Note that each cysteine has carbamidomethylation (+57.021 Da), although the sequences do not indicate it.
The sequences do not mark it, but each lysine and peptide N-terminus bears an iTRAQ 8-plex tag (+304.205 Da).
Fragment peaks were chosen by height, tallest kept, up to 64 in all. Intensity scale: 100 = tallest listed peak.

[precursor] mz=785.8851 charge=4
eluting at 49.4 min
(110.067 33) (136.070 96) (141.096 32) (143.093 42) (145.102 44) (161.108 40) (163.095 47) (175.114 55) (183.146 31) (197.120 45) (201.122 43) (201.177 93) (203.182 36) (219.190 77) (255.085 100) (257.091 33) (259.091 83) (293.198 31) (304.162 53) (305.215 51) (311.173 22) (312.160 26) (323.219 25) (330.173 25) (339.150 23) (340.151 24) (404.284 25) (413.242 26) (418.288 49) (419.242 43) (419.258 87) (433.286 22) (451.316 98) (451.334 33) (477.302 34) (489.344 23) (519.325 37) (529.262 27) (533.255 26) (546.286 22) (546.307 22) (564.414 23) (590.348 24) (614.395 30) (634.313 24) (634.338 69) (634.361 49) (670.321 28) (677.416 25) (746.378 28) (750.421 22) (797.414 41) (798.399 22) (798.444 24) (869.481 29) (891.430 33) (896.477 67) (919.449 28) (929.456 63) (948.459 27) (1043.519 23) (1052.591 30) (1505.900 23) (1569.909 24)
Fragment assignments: 304.162 -> y2; 546.286 -> y4; 404.284 -> b1; 634.338 -> b3; 797.414 -> b4; 896.477 -> b5; 529.262 -> y4-17; 305.215 -> intact tag
Best match: VDDYVVGFDELGGTDEFSTEDLEER, 90%
Precursor error: +25.9 ppm; Bonds covered: 6 of 24; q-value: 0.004

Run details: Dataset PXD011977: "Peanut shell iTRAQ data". The sample was sourced from Arachis hypogaea. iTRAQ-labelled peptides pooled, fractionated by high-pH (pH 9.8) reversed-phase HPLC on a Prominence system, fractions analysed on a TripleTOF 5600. Experimental condition: run type: fraction series; material: shell; extract: high-pH reversed-phase peptide fraction; itraq channels: mixed treatment conditions. The sample was digested using trypsin. Tandem mass spectra were obtained on TripleTOF 5600.